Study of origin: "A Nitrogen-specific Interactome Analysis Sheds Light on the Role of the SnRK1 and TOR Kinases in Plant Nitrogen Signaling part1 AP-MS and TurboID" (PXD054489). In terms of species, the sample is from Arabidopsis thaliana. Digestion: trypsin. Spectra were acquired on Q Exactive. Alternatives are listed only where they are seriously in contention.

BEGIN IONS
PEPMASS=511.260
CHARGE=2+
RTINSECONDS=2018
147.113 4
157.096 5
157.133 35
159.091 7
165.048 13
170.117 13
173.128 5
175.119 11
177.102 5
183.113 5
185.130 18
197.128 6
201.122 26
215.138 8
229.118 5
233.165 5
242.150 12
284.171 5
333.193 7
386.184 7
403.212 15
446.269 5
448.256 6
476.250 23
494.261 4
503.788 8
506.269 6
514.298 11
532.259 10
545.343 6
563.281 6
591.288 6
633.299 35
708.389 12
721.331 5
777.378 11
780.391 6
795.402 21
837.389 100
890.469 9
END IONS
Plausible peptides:
  ALGFTEPMR - 99%
Modified residues: none | Formula: C45H72N12O13S | Intensity explained: 48% | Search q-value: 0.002 | Neutral mass: 1020.505 Da | Cleavage: one end was not made by the enzyme | Residues whose order the peaks leave open: A1-L2, P7-M8
Peak identities: 157.133: a2; 175.119: y1; 185.130: b2; 242.150: b3; 386.184: y3-NH3; 403.212: y3; 532.259: y4; 633.299: y5; 837.389: y7